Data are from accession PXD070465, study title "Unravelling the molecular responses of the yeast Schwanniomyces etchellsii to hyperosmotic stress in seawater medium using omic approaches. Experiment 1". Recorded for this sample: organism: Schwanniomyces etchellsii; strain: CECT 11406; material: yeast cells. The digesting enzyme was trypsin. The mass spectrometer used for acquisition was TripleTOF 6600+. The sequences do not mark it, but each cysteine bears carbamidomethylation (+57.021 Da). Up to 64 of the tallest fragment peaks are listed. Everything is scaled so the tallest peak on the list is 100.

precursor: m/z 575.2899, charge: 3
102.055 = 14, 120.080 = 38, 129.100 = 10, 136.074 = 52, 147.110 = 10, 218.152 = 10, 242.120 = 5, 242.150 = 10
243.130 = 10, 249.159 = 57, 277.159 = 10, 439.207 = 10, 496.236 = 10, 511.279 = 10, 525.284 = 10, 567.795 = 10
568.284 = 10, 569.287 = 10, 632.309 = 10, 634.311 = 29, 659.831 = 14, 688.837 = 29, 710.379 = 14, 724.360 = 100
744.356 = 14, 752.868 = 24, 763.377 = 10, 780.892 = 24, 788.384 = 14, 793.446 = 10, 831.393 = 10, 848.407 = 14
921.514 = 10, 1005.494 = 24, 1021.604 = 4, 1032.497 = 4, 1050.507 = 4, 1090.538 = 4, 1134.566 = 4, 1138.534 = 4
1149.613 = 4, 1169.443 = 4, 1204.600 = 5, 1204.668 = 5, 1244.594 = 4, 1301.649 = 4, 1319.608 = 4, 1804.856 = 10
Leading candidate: YIENAKEIEMDAVAK
Estimated confidence: 99%
Mass error: -1.1 ppm; Share of listed intensity explained: 57%; Cleavages seen: 8 of 14
Assigned peaks:
102.055,Imm-E
136.074,Imm-Y
218.152,y(2)
242.150,AVA internal
249.159,a(2)
277.159,b(2)
569.287,p-18(3+)
634.311,y(6)
659.831,y(12)(2+)
724.360,y(13)(2+)
763.377,y(7)
780.892,y(14)(2+)
831.393,b(7)-17
848.407,b(7)
1005.494,y(9)
1090.538,b(9)
1301.649,y(12)-17
1319.608,b(11)-17